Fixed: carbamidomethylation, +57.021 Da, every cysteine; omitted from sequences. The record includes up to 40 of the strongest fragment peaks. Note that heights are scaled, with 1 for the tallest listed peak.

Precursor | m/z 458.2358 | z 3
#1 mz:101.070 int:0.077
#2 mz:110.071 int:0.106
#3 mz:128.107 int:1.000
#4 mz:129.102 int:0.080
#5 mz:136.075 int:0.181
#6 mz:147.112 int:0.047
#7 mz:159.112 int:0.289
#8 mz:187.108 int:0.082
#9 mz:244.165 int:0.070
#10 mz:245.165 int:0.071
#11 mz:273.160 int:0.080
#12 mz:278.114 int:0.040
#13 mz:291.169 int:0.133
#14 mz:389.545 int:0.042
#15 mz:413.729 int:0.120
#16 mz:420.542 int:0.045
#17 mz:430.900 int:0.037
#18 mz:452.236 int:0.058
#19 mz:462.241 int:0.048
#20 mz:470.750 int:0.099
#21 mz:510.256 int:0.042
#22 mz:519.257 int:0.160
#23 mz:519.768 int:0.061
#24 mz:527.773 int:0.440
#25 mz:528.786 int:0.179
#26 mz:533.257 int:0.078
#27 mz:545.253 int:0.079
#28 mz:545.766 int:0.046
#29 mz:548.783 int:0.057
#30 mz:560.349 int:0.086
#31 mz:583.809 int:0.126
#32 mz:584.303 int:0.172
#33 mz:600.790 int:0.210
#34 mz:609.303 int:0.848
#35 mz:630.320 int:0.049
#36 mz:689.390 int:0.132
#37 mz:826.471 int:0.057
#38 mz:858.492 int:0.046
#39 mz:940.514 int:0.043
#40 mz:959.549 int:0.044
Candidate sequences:
1. [Acetyl]-LYNNHEIRSGK | 0.99
Modified residues: acetylation on the N-terminus
Formula: C59H93N19O19
Error: -2.9 ppm
Share of listed intensity explained: 70%
Bond coverage: 8 of 10
From protein: Heterogeneous nuclear ribonucleoprotein Q (SYNCRIP, O60506)
Precursor neutral mass: 1371.686 Da
Order not shown by the fragments: I7-R8, S9-G10
What each peak is: 128.107 (a1); 609.303 (y10++); 527.773 (y9++); 600.790 (y10-NH3++); 136.075 (imm(Y)); 519.257 (y9-NH3++); 291.169 (y3); 689.390 (y6); 413.729 (y7++); 110.071 (imm(H)); 470.750 (y8++); 560.349 (y5); 187.108 (y2-NH3); 129.102 (y1-H2O); 533.257 (b8-NH3++); 452.236 (parent-H2O+++); 462.241 (y8-NH3++); 147.112 (y1); 278.114 (internal YN)

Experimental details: In terms of species, the sample is from Homo sapiens. Digestion was done with trypsin. Fragmentation used: HCD.